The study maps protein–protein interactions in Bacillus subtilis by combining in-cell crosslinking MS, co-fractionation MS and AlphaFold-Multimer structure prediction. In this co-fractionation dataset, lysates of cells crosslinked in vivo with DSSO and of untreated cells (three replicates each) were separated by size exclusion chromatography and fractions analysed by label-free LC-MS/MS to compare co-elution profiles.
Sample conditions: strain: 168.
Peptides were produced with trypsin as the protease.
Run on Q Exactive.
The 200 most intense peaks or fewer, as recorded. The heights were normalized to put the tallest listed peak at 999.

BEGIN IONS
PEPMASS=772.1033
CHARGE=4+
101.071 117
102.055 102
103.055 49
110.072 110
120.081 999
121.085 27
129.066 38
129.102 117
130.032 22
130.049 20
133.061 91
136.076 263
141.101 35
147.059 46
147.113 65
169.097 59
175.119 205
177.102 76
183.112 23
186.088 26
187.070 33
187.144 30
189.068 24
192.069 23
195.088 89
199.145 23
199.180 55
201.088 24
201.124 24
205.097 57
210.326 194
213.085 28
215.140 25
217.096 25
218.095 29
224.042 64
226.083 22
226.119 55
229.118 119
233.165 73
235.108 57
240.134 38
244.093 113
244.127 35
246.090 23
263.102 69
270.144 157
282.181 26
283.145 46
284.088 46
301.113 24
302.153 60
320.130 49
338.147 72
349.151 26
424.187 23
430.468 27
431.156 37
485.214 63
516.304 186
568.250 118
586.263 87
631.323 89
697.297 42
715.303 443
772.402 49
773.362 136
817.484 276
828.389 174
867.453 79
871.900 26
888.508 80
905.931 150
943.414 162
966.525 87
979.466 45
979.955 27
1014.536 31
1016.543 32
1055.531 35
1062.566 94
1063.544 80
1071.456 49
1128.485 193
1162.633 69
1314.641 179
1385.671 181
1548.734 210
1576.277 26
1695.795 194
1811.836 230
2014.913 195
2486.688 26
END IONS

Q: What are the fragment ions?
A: 175.119 [y1] | 516.304 [y4] | 631.323 [y5] | 1314.641 [y11] | 1385.671 [y12] | 1548.734 [y13] | 1695.795 [y14] | 905.931 [y15^2] | 979.466 [y16^2] | 2014.913 [y17] | 195.088 [b2] | 338.147 [b3] | 485.214 [b4] | 586.263 [b5] | 715.303 [b6] | 828.389 [b7] | 943.414 [b8] | 1071.456 [b9] | 1128.485 [b10] | 320.130 [b3-H2O] | 568.250 [b5-H2O] | 697.297 [b6-H2O] | 349.151 [b6-H2O^2] | 141.101 [internal AP-CO] | 169.097 [internal AP] | 177.102 [internal GF-CO] | 186.088 [internal QG] | 187.144 [internal TL-CO] | 201.088 [internal GE(me)] | 201.124 [internal LD-CO] | 205.097 [internal GF] | 215.140 [internal TL] | 226.119 [internal PQ] | 229.118 [internal LD] | 235.108 [internal YA] | 244.093 [internal DQ] | 263.102 [internal FD] | 301.113 [internal DQG] | 101.071 [imm Q] | 102.055 [imm E] | 110.072 [imm H] | 120.081 [imm F] | 136.076 [imm Y] | 121.085 [imm F isotope]

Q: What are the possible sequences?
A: HGE(me)FTELDQGFDFYAPQTLEDDQGRR
Estimated probability: 0.90

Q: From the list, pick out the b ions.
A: b2, b3, b4, b5, b6, b7, b8, b9 and b10.

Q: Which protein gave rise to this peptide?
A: Sucrose-6-phosphate hydrolase (sacA, P07819), residues 269 to 294.

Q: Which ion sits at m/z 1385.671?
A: The peak at m/z 1385.671 is y12: the last 12 residues (APQTLEDDQGRR), charge 1+.